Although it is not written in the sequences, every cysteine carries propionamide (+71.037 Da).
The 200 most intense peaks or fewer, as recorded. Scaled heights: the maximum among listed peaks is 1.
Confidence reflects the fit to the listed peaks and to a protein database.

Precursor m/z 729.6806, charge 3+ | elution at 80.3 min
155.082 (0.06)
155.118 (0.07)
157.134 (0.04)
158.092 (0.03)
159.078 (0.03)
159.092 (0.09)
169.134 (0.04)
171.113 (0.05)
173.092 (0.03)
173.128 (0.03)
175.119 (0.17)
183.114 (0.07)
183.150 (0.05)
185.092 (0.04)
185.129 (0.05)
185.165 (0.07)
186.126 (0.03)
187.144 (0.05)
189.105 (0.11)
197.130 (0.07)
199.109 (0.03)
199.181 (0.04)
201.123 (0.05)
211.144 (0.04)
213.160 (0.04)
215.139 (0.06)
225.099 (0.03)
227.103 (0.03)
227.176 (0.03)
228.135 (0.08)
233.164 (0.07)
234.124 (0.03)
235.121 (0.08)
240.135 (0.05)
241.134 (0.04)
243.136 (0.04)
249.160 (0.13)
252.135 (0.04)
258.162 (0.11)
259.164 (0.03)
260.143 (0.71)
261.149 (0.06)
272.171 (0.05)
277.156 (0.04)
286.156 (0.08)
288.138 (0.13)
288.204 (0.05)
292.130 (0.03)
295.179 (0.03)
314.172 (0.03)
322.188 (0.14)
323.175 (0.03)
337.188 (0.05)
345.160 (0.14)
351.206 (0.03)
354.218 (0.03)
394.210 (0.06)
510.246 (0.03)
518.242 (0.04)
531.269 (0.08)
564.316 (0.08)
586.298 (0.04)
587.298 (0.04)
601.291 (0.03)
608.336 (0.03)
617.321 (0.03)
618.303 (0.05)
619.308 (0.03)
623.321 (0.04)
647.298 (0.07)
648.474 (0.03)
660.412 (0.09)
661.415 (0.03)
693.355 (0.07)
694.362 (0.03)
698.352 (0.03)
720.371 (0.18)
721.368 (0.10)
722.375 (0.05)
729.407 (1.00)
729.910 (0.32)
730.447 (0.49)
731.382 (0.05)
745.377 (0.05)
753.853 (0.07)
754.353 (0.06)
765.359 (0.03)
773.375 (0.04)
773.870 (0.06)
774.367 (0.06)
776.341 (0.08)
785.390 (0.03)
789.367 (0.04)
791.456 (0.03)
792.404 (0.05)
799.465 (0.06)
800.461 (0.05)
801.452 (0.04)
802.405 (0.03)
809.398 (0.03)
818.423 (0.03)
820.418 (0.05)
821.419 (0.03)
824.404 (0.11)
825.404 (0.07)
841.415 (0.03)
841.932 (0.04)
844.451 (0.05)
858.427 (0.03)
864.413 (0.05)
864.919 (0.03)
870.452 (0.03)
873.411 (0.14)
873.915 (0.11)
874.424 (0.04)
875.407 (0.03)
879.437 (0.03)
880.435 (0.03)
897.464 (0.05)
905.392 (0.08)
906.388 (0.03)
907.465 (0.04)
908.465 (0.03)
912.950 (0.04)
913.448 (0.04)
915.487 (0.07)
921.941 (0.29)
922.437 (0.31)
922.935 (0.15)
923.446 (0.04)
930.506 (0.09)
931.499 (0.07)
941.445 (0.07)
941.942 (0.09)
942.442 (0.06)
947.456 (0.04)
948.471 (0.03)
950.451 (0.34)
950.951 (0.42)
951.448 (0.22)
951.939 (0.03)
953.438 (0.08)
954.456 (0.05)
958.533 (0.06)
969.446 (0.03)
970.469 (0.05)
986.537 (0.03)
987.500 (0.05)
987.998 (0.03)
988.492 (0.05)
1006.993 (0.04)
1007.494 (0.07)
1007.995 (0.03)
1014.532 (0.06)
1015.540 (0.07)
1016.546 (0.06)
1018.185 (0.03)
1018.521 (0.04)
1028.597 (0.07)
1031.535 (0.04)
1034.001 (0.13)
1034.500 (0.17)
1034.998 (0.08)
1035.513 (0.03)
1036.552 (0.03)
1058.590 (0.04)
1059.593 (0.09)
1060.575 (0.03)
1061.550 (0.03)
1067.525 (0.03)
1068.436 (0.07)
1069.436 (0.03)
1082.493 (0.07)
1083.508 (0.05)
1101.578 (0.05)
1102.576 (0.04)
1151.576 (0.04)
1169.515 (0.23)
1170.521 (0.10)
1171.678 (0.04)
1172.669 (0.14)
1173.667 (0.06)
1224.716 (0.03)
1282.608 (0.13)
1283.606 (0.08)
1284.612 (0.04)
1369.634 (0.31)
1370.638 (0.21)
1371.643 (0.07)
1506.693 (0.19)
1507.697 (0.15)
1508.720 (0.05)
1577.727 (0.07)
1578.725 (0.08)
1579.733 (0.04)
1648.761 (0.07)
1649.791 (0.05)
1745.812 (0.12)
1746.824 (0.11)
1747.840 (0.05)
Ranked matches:
1. CLGPPAAHSLSEEMELEFR [0.99]
Calculated monoisotopic mass: 2186.0136 Da
Mass error: +2.9 ppm
Backbone bonds with an ion: 17 of 18
Protein match: Prolyl 3-hydroxylase 1 (P3H1, Q32P28)
Residues: 123-141
Species: Homo sapiens
Residues whose order the peaks leave open: L16-E17
Assigned peaks: 175.119 -> y1, 322.188 -> y2, 564.316 -> y4, 693.355 -> y5, 824.404 -> y6, 953.438 -> y7, 1082.493 -> y8, 1169.515 -> y9, 1282.608 -> y10, 1369.634 -> y11, 1506.693 -> y12, 753.853 -> y12^2, 1577.727 -> y13, 789.367 -> y13^2, 1648.761 -> y14, 1745.812 -> y15, 873.411 -> y15^2, 921.941 -> y16^2, 950.451 -> y17^2, 1006.993 -> y18^2, 288.138 -> b2, 345.160 -> b3, 158.092 -> y1-NH3, 864.413 -> y15-H2O^2, 941.445 -> y17-H2O^2, 941.942 -> y17-NH3^2, 260.143 -> a2, 155.082 -> internal GP, 171.113 -> internal LG, 173.128 -> internal SL-CO, 183.114 -> internal SL-H2O, 201.123 -> internal SL, 215.139 -> internal EL-CO, 225.099 -> internal HS, 240.135 -> internal PAA, 243.136 -> internal EL, 252.135 -> internal GPP, 323.175 -> internal GPPA, 337.188 -> internal PPAA, 261.149 -> a2 M+1, 694.362 -> y5 M+1, 754.353 -> y12^2 M+1, 825.404 -> y6 M+1, 864.919 -> y15-H2O^2 M+1, 873.915 -> y15^2 M+1, 874.424 -> y15^2 M+2, 922.437 -> y16^2 M+1, 922.935 -> y16^2 M+2, 942.442 -> y17-NH3^2 M+1, 950.951 -> y17^2 M+1, 951.448 -> y17^2 M+2, 1007.494 -> y18^2 M+1, 1007.995 -> y18^2 M+2, 1170.521 -> y9 M+1, 1283.606 -> y10 M+1, 1284.612 -> y10 M+2, 1370.638 -> y11 M+1, 1371.643 -> y11 M+2, 1507.697 -> y12 M+1, 1578.725 -> y13 M+1, 1579.733 -> y13 M+2, 1746.824 -> y15 M+1, 1747.840 -> y15 M+2

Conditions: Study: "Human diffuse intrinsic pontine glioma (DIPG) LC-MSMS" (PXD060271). Source species: Homo sapiens. Protein digestion was performed with trypsin. Data were collected with HCD fragmentation on Q Exactive HF.